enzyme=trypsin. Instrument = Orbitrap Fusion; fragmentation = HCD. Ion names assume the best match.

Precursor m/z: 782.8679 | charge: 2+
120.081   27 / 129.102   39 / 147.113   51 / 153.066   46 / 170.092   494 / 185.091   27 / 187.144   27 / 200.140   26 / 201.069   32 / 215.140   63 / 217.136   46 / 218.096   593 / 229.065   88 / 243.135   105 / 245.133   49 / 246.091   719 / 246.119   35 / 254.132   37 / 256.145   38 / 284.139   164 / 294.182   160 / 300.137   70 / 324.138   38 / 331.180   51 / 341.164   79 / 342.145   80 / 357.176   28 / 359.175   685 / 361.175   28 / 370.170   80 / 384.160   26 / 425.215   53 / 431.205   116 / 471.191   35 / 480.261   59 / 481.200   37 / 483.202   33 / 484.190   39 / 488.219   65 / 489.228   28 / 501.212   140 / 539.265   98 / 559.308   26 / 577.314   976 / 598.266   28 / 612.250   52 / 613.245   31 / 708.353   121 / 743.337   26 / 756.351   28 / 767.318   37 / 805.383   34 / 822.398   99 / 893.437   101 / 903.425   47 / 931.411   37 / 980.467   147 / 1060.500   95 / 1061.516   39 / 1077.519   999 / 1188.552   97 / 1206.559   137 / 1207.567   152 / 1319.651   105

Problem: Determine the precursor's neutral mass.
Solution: Result 1563.721 Da; calc: (m/z − 1.00728) × 2.

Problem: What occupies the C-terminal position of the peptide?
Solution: Lysine [K].

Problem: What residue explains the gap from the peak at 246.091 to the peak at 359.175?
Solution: The gap comes to 113.084. The residue that fits is leucine or isoleucine (L/I), residue mass 113.084.

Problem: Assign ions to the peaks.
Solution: 147.11 y1 | 294.18 y2 | 480.26 y3 | 577.31 y4 | 708.35 y5 | 822.40 y6 | 893.44 y7 | 980.47 y8 | 1077.52 y9 | 539.27 y9^2 | 1206.56 y10 | 1319.65 y11 | 246.09 b2 | 359.18 b3 | 488.22 b4 | 743.34 b7 | 129.10 y1-H2O | 1060.50 y9-NH3 | 1188.55 y10-H2O | 229.07 b2-NH3 | 341.16 b3-H2O | 342.15 b3-NH3 | 471.19 b4-NH3 | 218.10 a2 | 331.18 a3 | 185.09 int. PS | 215.14 int. LE-CO | 217.14 int. ML-CO | 243.14 int. LE | 245.13 int. ML | 256.15 int. PW-CO | 284.14 int. PW | 370.17 int. PSAN | 431.21 int. PWF | 501.21 int. PSANM | 598.27 int. PSANMP | 120.08 Imm-F | 1207.57 y10 M+1

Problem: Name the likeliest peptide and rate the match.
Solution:
  NMLEPSANMPWFK	very high, 99%

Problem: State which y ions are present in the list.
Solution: y1, y2, y3, y4, y5, y6, y7, y8, y9, y10 and y11.